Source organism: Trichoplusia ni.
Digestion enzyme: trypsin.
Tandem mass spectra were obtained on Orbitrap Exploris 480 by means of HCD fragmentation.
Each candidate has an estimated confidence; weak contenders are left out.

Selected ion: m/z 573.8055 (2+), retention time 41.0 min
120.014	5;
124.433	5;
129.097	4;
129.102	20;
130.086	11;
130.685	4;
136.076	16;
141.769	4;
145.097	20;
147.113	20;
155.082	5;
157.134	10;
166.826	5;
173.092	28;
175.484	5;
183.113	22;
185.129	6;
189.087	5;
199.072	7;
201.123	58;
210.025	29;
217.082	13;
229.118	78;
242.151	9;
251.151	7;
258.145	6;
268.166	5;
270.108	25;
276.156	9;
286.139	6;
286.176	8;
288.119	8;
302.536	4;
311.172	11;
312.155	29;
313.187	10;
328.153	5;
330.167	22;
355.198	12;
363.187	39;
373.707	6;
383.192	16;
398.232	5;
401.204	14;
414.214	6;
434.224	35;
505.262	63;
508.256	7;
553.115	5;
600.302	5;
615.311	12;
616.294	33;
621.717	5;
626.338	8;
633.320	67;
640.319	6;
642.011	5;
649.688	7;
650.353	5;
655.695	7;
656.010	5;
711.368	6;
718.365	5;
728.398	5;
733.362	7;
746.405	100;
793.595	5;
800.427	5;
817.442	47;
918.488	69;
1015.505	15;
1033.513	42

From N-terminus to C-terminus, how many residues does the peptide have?
11 residues long.

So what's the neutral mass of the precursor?
With 1.00728 as the proton mass, (m/z − 1.00728) × 2 = 1145.596 Da.

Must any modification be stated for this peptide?
Negative.

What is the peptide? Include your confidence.
1) LDTALQAASEK (very high, 99%)

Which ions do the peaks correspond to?
147.113 [y1], 276.156 [y2], 363.187 [y3], 434.224 [y4], 505.262 [y5], 633.320 [y6], 746.405 [y7], 373.707 [y7(2+)], 817.442 [y8], 918.488 [y9], 1033.513 [y10], 229.118 [b2], 330.167 [b3], 401.204 [b4], 129.102 [y1-18], 130.086 [y1-17], 258.145 [y2-18], 615.311 [y6-18], 616.294 [y6-17], 728.398 [y7-18], 1015.505 [y10-18], 508.256 [y10-18(2+)], 312.155 [b3-18], 383.192 [b4-18], 201.123 [a2], 145.097 [int(TA-28)], 155.082 [int(TA-18)], 157.134 [int(AL-28)], 173.092 [int(TA)], 185.129 [int(AL)], 189.087 [int(DT-28)], 199.072 [int(DT-18)], 217.082 [int(DT)], 242.151 [int(LQ)], 268.166 [int(TAL-18)], 270.108 [int(DTA-18)], 286.176 [int(TAL)], 288.119 [int(DTA)], 313.187 [int(ALQ)]

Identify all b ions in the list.
b2, b3 and b4.

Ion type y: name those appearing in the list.
y1, y2, y3, y4, y5, y6, y7, y8, y9 and y10.

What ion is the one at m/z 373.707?
m/z 373.707 is identified as y7(2+), representing the last 7 residues (LQAASEK), charge 2+.

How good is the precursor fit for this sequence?
The m/z should be 573.8037 in theory, so the error is +3.2 ppm.